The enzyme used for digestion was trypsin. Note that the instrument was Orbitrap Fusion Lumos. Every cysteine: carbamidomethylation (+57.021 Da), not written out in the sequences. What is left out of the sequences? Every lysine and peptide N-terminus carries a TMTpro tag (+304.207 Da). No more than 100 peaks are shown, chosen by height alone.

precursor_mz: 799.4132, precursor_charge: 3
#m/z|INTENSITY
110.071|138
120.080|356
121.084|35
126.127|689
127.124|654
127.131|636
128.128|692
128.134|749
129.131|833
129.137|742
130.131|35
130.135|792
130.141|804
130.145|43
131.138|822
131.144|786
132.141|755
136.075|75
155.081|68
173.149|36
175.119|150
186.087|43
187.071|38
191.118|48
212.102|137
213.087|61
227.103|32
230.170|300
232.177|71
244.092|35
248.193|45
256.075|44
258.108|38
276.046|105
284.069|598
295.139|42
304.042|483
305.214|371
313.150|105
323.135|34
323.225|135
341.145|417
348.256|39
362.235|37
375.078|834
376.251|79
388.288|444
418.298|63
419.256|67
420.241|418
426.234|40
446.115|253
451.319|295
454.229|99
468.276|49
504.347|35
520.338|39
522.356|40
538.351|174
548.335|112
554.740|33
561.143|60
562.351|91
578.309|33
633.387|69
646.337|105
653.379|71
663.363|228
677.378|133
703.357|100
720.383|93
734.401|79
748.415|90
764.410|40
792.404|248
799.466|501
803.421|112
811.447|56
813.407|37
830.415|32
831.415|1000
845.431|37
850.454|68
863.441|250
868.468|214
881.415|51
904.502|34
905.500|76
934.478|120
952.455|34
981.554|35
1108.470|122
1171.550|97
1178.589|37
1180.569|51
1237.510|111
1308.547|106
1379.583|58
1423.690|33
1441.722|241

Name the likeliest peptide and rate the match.
1) DPEGQPGGELMLGGTDSK [high, 99%]

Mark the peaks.
| m/z | ion |
|---|---|
| 126.13 | reporter |
| 127.12 | reporter |
| 127.13 | reporter |
| 128.13 | reporter |
| 128.13 | reporter |
| 129.13 | reporter |
| 129.14 | reporter |
| 130.13 | reporter |
| 130.14 | reporter |
| 130.14 | reporter |
| 130.15 | reporter |
| 131.14 | reporter |
| 131.14 | reporter |
| 132.14 | reporter |
| 212.10 | int. PGG |
| 244.09 | int. GGE |
| 305.21 | tag ion |
| 341.15 | int. PGGE |
| 420.24 | b1 |
| 451.32 | y1 |
| 454.23 | int. PGGEL |
| 520.34 | y2-18 |
| 538.35 | y2 |
| 646.34 | b3 |
| 653.38 | y3 |
| 703.36 | b4 |
| 803.42 | a5 |
| 811.45 | y5 |
| 813.41 | b5-18 |
| 831.42 | b5 |
| 850.45 | y6-18 |
| 868.47 | y6 |
| 981.55 | y7 |
| 1171.55 | b9 |

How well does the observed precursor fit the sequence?
Theoretical m/z = 799.4135, thus error = -0.4 ppm.